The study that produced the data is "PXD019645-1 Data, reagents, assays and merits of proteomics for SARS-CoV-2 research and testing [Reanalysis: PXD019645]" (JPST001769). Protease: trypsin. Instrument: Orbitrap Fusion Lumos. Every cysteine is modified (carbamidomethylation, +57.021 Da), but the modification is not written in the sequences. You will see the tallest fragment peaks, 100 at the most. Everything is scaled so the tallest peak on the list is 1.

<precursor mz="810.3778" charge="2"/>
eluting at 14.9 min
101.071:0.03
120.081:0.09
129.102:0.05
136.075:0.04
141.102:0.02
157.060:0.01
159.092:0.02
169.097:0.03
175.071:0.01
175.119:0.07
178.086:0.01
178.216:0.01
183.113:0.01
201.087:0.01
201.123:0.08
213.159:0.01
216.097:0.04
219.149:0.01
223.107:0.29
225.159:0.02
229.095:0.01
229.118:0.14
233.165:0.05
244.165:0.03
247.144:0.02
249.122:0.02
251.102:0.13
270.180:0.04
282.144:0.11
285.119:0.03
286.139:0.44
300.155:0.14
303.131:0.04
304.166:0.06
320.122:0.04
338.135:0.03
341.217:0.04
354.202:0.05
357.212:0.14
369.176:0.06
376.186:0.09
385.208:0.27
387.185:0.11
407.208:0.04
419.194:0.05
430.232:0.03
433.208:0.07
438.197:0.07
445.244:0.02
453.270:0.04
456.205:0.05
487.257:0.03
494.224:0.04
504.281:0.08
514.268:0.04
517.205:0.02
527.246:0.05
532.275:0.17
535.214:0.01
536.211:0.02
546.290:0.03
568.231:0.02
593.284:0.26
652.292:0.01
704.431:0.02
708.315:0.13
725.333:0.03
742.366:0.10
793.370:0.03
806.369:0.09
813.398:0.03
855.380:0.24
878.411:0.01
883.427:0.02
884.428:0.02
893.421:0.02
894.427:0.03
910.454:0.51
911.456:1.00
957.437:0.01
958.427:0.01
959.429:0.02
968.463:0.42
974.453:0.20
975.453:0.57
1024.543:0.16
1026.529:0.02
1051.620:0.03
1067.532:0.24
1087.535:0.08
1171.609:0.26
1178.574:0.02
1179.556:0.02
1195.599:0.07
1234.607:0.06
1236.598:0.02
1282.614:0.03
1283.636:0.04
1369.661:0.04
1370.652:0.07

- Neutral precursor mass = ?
  M = (m/z − 1.00728) × 2 = 1618.741 Da.

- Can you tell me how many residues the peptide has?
  13 residues in total.

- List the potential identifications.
  SYSSQVLFDWMTR
Reliability: high, 99%

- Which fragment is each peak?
  y1 = 175.119, y3 = 407.208, y4 = 593.284, y5 = 708.315, y6 = 855.380, y7 = 968.463, y8 = 1067.532, y9 = 1195.599, y10 = 1282.614, y11 = 1369.661, b2 = 251.102, b3 = 338.135, b6 = 652.292, y6-H2O++ = 419.194, y9-NH3 = 1178.574, b3-H2O = 320.122, b5-H2O = 535.214, b8-H2O = 894.427, a2 = 223.107, internal SSQ-H2O = 285.119, internal SSQ = 303.131, internal QVL = 341.217, internal LFD = 376.186, immonium Q = 101.071, immonium F = 120.081, immonium Y = 136.075, immonium W = 159.092

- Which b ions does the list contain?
  b2, b3 and b6.

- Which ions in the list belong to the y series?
  y1, y3, y4, y5, y6, y7, y8, y9, y10 and y11.